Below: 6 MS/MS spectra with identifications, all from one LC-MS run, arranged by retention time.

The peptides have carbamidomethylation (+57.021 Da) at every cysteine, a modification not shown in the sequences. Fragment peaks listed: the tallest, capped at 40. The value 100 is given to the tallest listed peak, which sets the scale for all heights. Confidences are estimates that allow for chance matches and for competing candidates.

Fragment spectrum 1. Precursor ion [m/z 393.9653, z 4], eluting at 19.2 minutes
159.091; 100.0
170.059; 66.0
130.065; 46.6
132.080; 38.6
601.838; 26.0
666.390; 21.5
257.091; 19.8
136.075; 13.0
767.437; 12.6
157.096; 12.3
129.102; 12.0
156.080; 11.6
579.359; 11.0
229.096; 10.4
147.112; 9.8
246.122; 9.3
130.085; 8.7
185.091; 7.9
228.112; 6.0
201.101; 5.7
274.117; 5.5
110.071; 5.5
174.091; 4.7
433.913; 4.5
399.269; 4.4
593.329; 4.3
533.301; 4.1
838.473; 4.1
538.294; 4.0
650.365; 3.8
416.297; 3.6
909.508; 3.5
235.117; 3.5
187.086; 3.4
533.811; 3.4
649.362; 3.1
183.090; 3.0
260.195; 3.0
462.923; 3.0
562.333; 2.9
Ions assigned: 110.07 is Imm-H, 129.10 is y1-H2O, 130.09 is y1-NH3, 136.08 is Imm-Y, 147.11 is y1, 157.10 is internal-SP-CO, 159.09 is Imm-W, 185.09 is internal-SP, 235.12 is internal-PH, 246.12 is a2, 260.20 is y2, 274.12 is b2, 399.27 is y3-NH3, 416.30 is y3, 433.91 is y11(3+), 462.92 is y12(3+), 562.33 is y4-NH3, 579.36 is y4, 593.33 is y10-NH3(2+), 601.84 is y10(2+), 649.36 is y5-NH3, 650.37 is y11(2+), 666.39 is y5, 767.44 is y6, 838.47 is y7, 909.51 is y8
Peptide: WSPHRAATSYRLK - confident

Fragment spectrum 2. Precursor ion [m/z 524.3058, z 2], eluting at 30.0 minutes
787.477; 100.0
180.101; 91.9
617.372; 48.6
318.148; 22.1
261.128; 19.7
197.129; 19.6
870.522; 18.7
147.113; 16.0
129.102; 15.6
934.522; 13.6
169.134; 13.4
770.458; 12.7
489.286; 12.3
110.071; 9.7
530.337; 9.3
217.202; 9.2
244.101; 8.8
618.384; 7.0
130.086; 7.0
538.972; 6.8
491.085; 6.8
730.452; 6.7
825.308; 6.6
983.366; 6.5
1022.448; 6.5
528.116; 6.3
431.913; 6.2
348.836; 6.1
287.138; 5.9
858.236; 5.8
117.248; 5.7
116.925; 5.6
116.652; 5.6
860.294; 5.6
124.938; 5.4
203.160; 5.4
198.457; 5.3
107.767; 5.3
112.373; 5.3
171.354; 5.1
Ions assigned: 129.10 is y1-H2O, 130.09 is y1-NH3, 147.11 is y1, 197.13 is b2-CH4SO, 261.13 is b2, 318.15 is b3, 530.34 is y4, 617.37 is y5, 730.45 is y6, 770.46 is y7-NH3, 787.48 is y7, 934.52 is y8
Peptide: LM[Oxidation]GISIRNK - confident

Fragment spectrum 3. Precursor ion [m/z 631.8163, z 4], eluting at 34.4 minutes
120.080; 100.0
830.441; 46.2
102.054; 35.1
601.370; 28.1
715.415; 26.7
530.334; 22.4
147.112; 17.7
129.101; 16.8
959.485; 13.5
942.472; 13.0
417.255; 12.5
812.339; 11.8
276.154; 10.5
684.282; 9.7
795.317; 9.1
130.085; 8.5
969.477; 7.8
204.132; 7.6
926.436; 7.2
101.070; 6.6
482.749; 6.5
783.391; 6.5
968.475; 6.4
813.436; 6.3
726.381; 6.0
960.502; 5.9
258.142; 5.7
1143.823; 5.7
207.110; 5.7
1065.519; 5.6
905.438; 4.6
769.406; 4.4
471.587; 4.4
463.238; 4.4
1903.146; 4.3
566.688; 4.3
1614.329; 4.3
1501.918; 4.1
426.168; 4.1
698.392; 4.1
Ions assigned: 102.05 is Imm-E, 120.08 is Imm-F, 129.10 is y1-H2O, 130.09 is y1-NH3, 147.11 is y1, 204.13 is y2, 417.26 is y4, 530.33 is y5, 601.37 is y6, 698.39 is y7-NH3, 715.42 is y7, 783.39 is b13(2+), 830.44 is y8, 926.44 is y16-NH3(2+), 942.47 is y9-NH3, 959.49 is y9
Peptide: DSRAIIRENEFSFEDNAIRGGK - fairly confident

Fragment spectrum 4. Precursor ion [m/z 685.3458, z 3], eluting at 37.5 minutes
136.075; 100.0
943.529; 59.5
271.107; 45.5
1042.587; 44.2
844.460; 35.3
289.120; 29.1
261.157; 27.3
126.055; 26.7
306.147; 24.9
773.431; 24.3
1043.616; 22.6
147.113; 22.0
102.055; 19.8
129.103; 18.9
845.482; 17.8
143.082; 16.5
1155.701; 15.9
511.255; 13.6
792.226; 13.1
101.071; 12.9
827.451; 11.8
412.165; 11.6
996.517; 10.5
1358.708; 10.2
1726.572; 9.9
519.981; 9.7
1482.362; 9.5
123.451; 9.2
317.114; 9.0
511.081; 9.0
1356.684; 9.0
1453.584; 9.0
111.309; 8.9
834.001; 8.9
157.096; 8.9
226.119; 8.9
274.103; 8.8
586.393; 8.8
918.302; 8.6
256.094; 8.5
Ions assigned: 101.07 is Imm-Q, 102.06 is Imm-E, 129.10 is y1-H2O, 136.08 is Imm-Y, 143.08 is a1, 147.11 is y1, 256.09 is internal-EGS-H2O, 261.16 is y2, 274.10 is internal-EGS, 306.15 is a2, 317.11 is b2-NH3, 773.43 is y7, 827.45 is y8-NH3, 844.46 is y8, 943.53 is y9, 1042.59 is y10, 1155.70 is y11
Peptide: [Acetyl]-QYYEGSEIVVAGRIADNK - fairly confident

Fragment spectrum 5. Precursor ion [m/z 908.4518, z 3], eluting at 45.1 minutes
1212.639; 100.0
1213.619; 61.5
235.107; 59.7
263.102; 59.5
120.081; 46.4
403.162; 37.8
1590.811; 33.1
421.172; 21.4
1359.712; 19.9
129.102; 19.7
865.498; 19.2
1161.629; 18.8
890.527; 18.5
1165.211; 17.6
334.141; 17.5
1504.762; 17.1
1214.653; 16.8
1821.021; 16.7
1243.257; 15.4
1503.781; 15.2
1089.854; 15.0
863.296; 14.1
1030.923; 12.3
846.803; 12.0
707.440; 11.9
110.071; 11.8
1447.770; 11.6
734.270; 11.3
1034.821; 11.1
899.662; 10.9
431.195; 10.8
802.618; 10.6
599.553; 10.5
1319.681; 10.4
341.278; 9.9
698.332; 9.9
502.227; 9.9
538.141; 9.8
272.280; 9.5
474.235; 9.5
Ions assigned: 120.08 is Imm-F, 129.10 is y1-H2O, 235.11 is a2, 263.10 is b2, 334.14 is b3, 403.16 is b4-H2O, 421.17 is b4, 502.23 is b5-H2O, 865.50 is y7, 1212.64 is y10, 1359.71 is y11, 1503.78 is y13, 1590.81 is y14
Peptide: N[Deamidated]FASVQGVSLESGSFPSYSAYRIQK - fairly confident

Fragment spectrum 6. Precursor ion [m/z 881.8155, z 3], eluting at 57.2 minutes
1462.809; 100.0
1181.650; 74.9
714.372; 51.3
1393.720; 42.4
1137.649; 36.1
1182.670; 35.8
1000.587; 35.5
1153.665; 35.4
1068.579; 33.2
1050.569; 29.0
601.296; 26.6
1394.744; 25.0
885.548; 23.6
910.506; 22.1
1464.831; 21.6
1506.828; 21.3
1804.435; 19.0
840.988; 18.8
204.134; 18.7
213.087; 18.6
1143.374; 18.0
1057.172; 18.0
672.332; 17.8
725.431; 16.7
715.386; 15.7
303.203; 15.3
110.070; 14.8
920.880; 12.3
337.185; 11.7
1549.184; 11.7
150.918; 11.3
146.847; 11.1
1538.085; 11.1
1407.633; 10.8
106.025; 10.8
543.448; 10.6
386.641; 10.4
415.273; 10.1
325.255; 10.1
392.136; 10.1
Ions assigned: 110.07 is Imm-H, 204.13 is y2, 213.09 is internal-PD, 303.20 is y3, 601.30 is b5, 714.37 is b6, 885.55 is y8, 910.51 is b8, 1000.59 is y9, 1050.57 is b10-H2O, 1068.58 is b10, 1137.65 is y10, 1153.67 is a11, 1181.65 is b11, 1393.72 is b13, 1462.81 is y13, 1506.83 is b14
Peptide: SRLEDIPVASLPDLHDIERALVGK - fairly confident

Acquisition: The origin of the sample is Homo sapiens. The enzyme used for digestion was trypsin. Fragmentation used: HCD.